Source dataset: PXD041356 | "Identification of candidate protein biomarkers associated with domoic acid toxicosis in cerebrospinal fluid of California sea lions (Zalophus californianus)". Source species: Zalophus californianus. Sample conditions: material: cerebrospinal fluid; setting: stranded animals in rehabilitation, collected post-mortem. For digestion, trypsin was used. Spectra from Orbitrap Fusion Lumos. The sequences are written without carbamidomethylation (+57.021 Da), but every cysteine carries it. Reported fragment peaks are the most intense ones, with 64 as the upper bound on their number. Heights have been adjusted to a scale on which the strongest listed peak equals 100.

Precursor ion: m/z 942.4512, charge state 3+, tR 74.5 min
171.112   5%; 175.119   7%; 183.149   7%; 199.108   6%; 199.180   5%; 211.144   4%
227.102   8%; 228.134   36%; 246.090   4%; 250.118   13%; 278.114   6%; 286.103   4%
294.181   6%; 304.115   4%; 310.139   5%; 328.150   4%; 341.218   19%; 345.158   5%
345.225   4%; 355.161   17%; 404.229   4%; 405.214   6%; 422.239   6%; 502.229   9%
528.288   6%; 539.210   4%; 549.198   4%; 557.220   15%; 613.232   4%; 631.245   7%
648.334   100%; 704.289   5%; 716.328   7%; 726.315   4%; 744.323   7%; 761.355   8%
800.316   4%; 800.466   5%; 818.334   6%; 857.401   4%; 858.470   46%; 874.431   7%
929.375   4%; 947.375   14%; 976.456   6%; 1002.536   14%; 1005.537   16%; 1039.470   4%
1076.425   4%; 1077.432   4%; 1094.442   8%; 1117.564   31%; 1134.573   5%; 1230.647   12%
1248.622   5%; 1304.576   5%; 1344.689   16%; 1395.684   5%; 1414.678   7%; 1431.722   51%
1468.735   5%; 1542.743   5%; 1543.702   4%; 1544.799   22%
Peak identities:
y2 +FK	294.181
y3 +Q	422.239
y5 +PE	648.334
y7 +PI	858.470
y8 +F	1005.537
y9 +E	1134.573
y10 +N	1248.622
y11 +F	1395.684
y17^2	976.456
b3 +SSE	304.115
b5 +MN	549.198
b7 +VL	761.355
b8 +I	874.431
y3-18	404.229
y3-17	405.214
y9-17	1117.564
b3-18	286.103
b6-17	631.245
b7-17	744.323
b8-17	857.401
internal PT-28	171.112
internal IP-28	183.149
internal PT	199.108
internal IP	211.144
internal PE	227.102
internal MN	246.090
internal PTE-18	310.139
internal PTE	328.150
internal MNV	345.158
internal PEQ	355.161
internal PEQF	502.229
internal PTEGGD	557.220
Proposed peptide: SSEMNVLIPTEGGDFNEFPIPEQFK
Confidence: confident
Mods: none
Chemical formula: C127H189N29O42S
Mass error: +1.8 ppm
Explained intensity: 54%
Backbone bonds with an ion: 12 of 24
From protein: Adenylyl cyclase-associated protein (CAP1, A0A6J2E6C3)
Location: 433-457
Taxon: Zalophus californianus
Order not fixed by the main ion series: S1-E3, M4-N5, V6-L7, P9-D14, P19-I20, P21-E22, F24-K25